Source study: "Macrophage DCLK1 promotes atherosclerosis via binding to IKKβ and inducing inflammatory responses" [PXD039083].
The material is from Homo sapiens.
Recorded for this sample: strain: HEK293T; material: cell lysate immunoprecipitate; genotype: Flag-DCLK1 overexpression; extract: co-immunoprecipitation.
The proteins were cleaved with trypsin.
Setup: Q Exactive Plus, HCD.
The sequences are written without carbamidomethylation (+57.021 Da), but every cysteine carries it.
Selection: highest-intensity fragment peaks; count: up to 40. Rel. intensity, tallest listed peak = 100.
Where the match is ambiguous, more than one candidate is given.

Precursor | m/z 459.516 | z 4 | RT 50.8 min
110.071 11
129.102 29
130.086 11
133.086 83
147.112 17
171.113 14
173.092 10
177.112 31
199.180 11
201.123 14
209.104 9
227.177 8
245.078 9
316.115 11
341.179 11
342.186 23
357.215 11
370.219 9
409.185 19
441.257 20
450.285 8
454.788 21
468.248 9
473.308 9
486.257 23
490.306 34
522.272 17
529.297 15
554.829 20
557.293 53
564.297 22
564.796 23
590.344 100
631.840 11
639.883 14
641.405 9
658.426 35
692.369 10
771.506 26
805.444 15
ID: KLDEAVAEAHLGKLNVK, 99%
Modifications: none
Elemental formula: C81H139N23O25
Intensity explained: 62%
Bond coverage: 11 of 16
From protein: Adenosylhomocysteinase (AHCY, P23526)
Location: 389-405
Protein's organism: Homo sapiens
Measured neutral mass: 1834.035 Da
Peak assignments: 110.071 (immonium H); 129.102 (y1-H2O); 130.086 (y1-NH3); 147.112 (y1); 171.113 (int. AV); 209.104 (int. AH); 245.078 (int. DE); 316.115 (int. DEA); 357.215 (b3); 370.219 (y10^3); 409.185 (int. AEAH); 454.788 (y8^2); 468.248 (b4-H2O); 473.308 (y4); 486.257 (b4); 490.306 (y9^2); 529.297 (a5); 554.829 (y10^2); 557.293 (b5); 590.344 (y11^2); 639.883 (y12^2); 641.405 (y6-NH3); 658.426 (y6); 771.506 (y7)